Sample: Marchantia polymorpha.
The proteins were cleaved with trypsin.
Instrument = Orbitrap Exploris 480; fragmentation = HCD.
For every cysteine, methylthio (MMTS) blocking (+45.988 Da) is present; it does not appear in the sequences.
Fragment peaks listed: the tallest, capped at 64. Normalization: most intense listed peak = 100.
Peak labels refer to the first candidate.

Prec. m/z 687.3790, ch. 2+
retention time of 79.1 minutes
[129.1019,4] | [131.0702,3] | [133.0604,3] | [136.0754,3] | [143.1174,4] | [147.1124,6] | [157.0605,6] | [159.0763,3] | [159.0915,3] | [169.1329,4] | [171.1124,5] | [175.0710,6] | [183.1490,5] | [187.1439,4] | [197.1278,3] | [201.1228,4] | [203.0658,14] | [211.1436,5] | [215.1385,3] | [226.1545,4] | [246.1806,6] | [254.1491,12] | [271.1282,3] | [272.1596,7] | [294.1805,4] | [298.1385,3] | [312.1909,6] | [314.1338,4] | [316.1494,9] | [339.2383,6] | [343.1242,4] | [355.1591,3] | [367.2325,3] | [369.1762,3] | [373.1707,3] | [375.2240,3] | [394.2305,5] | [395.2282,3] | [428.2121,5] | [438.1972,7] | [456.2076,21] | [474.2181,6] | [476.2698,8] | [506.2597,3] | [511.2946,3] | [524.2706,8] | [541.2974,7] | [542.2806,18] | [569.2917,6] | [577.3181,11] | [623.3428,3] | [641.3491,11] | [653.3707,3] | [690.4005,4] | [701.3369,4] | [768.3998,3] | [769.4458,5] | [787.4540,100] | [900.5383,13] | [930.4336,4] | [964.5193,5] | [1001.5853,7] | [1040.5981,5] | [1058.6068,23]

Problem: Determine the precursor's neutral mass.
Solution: From (m/z − 1.00728) × 2 we get 1372.743 Da.

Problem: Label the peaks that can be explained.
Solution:
* 787.4540 = y7
* 1058.6068 = y10
* 456.2076 = b5-18
* 542.2806 = int(PLTTE)
* 203.0658 = b2
* 900.5383 = y8
* 254.1491 = int(LGT-18)
* 577.3181 = y5
* 641.3491 = int(PLTTEV)
* 316.1494 = b3
* 476.2698 = y4
* 1001.5853 = y9
* 272.1596 = int(LGT)
* 569.2917 = b6-18
* 312.1909 = int(TIP)
* 474.2181 = b5
* 246.1806 = y2
* 175.0710 = a2
* 147.1124 = y1
* 394.2305 = y7^2
* 769.4458 = y7-18
* 183.1490 = int(IP-28)
* 1040.5981 = y10-18
* 171.1124 = int(LG)
* 211.1436 = int(IP)
* 129.1019 = y1-18
* 690.4005 = y6
* 294.1805 = int(TIP-18)
* 187.1439 = int(TI-28)
* 143.1174 = int(LG-28)
* 373.1707 = b4
* 197.1278 = int(TI-18)
* 298.1385 = b3-18
* 355.1591 = b4-18
* 375.2240 = y3
* 159.0763 = int(GT)
* 215.1385 = int(TI)

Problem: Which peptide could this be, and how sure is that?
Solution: SDLGTIPLTTEVK (prob. 0.99)

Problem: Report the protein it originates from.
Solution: RING-type E3 ubiquitin transferase (AXG93_4876s1120, A0A176WDT8), residues 573 to 585.